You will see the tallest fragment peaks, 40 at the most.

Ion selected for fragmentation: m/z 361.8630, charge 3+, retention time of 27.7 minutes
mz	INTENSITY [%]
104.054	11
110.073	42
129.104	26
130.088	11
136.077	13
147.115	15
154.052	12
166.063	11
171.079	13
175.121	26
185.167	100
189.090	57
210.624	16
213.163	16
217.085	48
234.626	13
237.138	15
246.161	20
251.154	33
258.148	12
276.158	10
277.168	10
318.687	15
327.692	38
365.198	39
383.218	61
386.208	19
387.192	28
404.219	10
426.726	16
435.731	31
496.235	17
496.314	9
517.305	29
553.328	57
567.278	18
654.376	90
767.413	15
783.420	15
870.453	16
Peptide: IHNMAIQEK
Assignment confidence: 99%
Modifications: none; Elemental formula: C46H78N14O14S; Monoisotopic mass: 1082.5543 Da; Precursor error: +11.9 ppm; Intensity explained: 30%; Bond coverage: 7 of 8; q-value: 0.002; Protein match: Aspartate--tRNA ligase (aspS, A0ABM9V1R7); Organism: Leuconostoc gasicomitatum
Fragment matches: {"110.073": "imm. H", "365.198": "b3", "251.154": "b2", "517.305": "y4", "387.192": "y3-NH3", "129.104": "y1-H2O", "386.208": "y3-H2O", "567.278": "b5", "496.235": "b4", "147.115": "y1", "258.148": "y2-H2O", "104.054": "imm. M", "130.088": "y1-NH3", "404.219": "y3", "276.158": "y2"}

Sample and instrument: Conditions of this sample: material: bacterial cells; medium: meat simulation medium; time: exponential growth phase. The sample was digested using trypsin. Fragmentation was carried out by HCD, with Q Exactive HF-X as the instrument.